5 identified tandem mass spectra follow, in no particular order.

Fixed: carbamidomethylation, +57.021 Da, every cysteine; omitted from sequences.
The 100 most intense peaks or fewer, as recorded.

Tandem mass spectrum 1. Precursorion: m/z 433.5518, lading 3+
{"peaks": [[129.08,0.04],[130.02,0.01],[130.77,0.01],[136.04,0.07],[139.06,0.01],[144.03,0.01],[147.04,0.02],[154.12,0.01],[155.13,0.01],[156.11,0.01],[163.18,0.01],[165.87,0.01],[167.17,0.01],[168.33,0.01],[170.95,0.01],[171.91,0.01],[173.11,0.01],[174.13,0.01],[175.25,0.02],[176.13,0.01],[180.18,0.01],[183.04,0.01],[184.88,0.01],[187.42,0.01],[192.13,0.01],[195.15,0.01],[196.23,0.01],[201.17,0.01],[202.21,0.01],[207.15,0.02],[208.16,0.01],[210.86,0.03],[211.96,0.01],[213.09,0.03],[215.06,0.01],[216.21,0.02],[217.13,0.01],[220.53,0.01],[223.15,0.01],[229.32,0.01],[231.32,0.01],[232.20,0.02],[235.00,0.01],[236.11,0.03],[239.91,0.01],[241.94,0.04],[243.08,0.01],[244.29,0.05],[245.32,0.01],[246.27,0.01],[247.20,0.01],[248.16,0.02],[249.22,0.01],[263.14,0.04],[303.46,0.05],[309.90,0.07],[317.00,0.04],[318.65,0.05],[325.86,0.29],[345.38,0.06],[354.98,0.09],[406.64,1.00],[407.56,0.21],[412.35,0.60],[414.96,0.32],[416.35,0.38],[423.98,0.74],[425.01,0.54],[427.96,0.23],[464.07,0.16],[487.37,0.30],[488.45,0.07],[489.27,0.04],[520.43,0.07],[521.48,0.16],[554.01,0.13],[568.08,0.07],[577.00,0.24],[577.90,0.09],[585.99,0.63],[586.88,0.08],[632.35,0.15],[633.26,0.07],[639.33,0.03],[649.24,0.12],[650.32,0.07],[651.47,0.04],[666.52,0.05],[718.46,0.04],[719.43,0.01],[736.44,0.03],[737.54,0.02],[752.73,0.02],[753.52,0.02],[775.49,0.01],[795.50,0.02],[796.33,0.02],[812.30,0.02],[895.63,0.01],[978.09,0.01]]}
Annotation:
406.64 → b(6)²⁺
585.99 → y(9)²⁺
416.35 → y(3)
487.37 → y(4)
325.86 → y(5)²⁺
577.00 → b(9)²⁺ or y(9)-H2O²⁺
427.96 → precursor-H2O³⁺
521.48 → y(8)²⁺
464.07 → y(7)²⁺
649.24 → b(5)
488.45 → y(4) 13C
136.04 → Imm-Y
244.29 → y(4)²⁺
812.30 → b(6)
Assignment: KEDM[Oxidation]EYALRK (confidence 99%)
Modified residues: oxidation on M4
Explained intensity: 45%
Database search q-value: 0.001
Protein match: Serine/arginine-rich splicing factor 9 (SRSF9, Q13242)
Measured neutral mass: 1297.634 Da

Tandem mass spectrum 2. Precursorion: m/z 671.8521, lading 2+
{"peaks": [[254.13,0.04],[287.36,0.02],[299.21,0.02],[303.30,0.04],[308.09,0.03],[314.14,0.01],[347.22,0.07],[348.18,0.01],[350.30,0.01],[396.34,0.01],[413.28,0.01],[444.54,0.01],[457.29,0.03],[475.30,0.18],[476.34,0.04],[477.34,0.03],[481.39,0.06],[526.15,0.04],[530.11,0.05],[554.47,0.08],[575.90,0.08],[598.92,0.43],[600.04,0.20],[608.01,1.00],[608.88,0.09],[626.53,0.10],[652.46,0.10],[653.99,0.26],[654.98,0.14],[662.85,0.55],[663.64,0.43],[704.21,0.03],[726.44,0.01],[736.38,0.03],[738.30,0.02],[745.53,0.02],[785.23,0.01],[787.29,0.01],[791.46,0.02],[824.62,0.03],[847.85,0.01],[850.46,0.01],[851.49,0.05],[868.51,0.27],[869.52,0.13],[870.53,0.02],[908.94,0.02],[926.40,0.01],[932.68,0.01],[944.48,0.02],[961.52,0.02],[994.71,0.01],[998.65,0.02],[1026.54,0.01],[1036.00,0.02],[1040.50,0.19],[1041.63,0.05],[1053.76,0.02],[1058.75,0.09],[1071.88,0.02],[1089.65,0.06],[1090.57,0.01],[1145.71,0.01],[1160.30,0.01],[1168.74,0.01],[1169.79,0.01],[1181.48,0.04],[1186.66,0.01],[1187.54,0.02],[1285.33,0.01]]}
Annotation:
662.85 → precursor-H2O²⁺
598.92 → b(11)²⁺
868.51 → b(8)
1040.50 → b(10)
475.30 → y(4)
869.52 → b(8) 13C
1089.65 → y(10)
1041.63 → b(10) 13C
851.49 → b(8)-NH3
303.30 → y(2)
476.34 → y(4) 13C
254.13 → b(2)
457.29 → y(4)-H2O
736.38 → b(7)-NH3
1090.57 → y(10) 13C
Assignment: RPPPAPHDGDRK (confidence 99%)
Modified residues: none
Explained intensity: 38%
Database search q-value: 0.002
Protein match: Protein PRRC2A (PRRC2A, P48634)
Measured neutral mass: 1341.690 Da

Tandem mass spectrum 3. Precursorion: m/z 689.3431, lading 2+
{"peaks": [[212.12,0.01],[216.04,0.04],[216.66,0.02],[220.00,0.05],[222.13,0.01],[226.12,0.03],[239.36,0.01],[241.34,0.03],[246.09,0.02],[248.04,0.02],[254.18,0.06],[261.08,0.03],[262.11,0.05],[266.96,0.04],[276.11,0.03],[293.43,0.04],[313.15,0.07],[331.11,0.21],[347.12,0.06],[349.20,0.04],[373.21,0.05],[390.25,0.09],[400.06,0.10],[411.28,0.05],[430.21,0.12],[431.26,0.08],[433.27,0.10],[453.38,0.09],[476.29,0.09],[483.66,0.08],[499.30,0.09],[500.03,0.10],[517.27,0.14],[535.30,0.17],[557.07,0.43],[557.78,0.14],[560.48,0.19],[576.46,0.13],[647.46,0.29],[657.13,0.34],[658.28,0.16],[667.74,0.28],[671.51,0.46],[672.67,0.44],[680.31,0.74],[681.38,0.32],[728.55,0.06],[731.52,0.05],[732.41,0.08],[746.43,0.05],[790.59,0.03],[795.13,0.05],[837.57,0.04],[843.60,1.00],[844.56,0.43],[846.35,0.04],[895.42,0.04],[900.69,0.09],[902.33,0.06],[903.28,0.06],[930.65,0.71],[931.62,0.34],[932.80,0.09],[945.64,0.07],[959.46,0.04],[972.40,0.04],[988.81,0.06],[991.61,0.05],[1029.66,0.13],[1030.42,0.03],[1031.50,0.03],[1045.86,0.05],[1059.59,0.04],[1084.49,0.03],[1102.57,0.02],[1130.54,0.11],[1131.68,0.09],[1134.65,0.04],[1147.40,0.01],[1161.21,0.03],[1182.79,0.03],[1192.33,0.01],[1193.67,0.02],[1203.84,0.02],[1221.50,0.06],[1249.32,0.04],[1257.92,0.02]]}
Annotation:
843.60 → y(8)
680.31 → precursor-H2O²⁺
930.65 → y(9)
844.56 → y(8) 13C
557.07 → y(11)-H2O²⁺
931.62 → y(9) 13C
647.46 → y(6)
331.11 → b(3)-H2O
560.48 → y(5)
535.30 → b(5)
517.27 → b(5)-H2O
1029.66 → y(10)
430.21 → b(4)-H2O
390.25 → y(3)
728.55 → y(7)-H2O
731.52 → b(7)
746.43 → y(7)
349.20 → b(3)
248.04 → b(2)
1102.57 → b(11)
Assignment: CSTVSPVSGINTR (confidence 99%)
Modified residues: only the fixed ones
Explained intensity: 50%
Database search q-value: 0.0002
Protein match: Spindle and centriole-associated protein 1 (SPICE1, Q8N0Z3)
Measured neutral mass: 1376.672 Da

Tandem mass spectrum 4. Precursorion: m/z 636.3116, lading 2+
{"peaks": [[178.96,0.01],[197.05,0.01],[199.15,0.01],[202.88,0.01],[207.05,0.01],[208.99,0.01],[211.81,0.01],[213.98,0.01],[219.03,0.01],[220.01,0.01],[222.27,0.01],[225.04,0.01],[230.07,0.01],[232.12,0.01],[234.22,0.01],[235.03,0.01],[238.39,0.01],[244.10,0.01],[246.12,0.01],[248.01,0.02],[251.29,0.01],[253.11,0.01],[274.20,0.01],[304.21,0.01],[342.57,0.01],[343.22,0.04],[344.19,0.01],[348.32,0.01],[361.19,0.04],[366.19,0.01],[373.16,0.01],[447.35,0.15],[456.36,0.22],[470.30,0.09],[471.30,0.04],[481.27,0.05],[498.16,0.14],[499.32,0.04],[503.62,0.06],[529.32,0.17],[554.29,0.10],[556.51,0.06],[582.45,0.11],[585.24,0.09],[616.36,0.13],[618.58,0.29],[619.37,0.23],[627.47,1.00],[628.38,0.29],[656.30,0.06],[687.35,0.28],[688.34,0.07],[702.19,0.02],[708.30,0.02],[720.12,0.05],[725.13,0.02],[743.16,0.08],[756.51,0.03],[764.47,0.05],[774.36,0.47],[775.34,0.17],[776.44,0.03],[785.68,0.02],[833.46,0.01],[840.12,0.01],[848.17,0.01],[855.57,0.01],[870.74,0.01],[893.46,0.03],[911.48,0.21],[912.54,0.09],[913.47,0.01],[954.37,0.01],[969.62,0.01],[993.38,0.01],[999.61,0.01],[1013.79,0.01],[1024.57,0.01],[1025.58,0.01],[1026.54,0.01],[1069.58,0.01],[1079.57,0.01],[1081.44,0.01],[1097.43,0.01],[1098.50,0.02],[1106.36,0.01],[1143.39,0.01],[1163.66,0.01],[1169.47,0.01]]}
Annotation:
627.47 → precursor-H2O²⁺
774.36 → y(8)
687.35 → y(7)
456.36 → y(9)²⁺ or b(9)²⁺
911.48 → y(9)
529.32 → y(5)
775.34 → y(8) 13C
447.35 → y(9)-H2O²⁺ or b(9)-H2O²⁺
498.16 → b(4)
616.36 → y(6)
470.30 → a(4)
912.54 → y(9) 13C
585.24 → b(5)
688.34 → y(7) 13C
556.51 → y(11)²⁺
656.30 → b(6)
481.27 → b(4)-NH3
499.32 → b(4) 13C
756.51 → y(8)-H2O
248.01 → b(2)
Assignment: CSLHSASPASVR (confidence 99%)
Modified residues: only the fixed ones
Explained intensity: 66%
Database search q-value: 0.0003
Protein match: NHS-like protein 3 (NHSL3, Q9P206)
Measured neutral mass: 1270.609 Da

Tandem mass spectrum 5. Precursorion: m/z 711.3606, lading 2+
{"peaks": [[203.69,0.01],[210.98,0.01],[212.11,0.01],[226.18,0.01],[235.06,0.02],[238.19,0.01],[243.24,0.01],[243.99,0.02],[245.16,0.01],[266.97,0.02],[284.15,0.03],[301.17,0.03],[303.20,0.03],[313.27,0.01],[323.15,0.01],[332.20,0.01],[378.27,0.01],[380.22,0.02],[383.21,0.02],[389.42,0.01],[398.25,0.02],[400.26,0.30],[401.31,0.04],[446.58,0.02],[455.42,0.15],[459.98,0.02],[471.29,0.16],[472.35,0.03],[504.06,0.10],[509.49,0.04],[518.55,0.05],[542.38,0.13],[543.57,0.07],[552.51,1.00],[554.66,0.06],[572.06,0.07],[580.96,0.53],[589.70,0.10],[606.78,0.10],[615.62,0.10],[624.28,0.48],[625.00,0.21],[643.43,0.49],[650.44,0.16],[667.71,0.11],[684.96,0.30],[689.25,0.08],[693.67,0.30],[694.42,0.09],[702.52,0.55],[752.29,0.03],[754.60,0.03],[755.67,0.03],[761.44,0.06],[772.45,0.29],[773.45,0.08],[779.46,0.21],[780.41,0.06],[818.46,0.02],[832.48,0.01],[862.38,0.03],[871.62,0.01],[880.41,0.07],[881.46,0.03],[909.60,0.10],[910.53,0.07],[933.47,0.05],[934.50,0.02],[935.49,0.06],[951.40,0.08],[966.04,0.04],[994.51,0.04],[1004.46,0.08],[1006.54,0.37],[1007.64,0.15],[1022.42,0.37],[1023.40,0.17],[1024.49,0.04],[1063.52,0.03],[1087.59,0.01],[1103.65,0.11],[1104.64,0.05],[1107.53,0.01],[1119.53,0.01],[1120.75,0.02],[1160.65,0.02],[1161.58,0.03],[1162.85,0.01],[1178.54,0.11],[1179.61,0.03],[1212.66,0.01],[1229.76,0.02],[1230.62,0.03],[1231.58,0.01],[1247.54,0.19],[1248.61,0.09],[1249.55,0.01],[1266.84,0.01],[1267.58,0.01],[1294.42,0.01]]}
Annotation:
552.51 → y(10)²⁺
702.52 → precursor-H2O²⁺
580.96 → y(11)²⁺
643.43 → y(6)
624.28 → y(12)²⁺ or b(13)²⁺
1022.42 → b(11)
1006.54 → y(9)
400.26 → y(3)
772.45 → y(7)
779.46 → b(8)
1247.54 → b(13) or y(12)
1023.40 → b(11) 13C
471.29 → y(4)
650.44 → b(7)
455.42 → y(8)²⁺
1007.64 → y(9) 13C
542.38 → y(5)
667.71 → y(13)²⁺
1103.65 → y(10)
504.06 → y(9)²⁺
909.60 → y(8)
773.45 → y(7) 13C
951.40 → b(10)
1004.46 → b(11)-H2O
880.41 → b(9)
910.53 → y(8) 13C
780.41 → b(8) 13C
761.44 → b(8)-H2O
1104.64 → y(10) 13C
933.47 → b(10)-H2O
401.31 → y(3) 13C
994.51 → a(11)
881.46 → b(9) 13C
862.38 → b(9)-H2O
301.17 → b(4)-H2O
303.20 → y(2)
472.35 → y(4) 13C
398.25 → b(5)-H2O
934.50 → b(10)-H2O 13C
383.21 → y(3)-NH3
243.99 → b(3)-H2O
1119.53 → b(12)
Assignment: SSSGPPHETAAPKR (confidence 99%)
Modified residues: none
Explained intensity: 73%
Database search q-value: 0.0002
Protein match: Nuclear receptor corepressor 2 (NCOR2, Q9Y618)
Measured neutral mass: 1420.707 Da

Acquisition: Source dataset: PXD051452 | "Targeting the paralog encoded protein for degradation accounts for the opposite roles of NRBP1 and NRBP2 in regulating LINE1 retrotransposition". organism=Homo sapiens. Proteins were digested with trypsin. Fragment masses are of low resolution, good to about 0.5 m/z.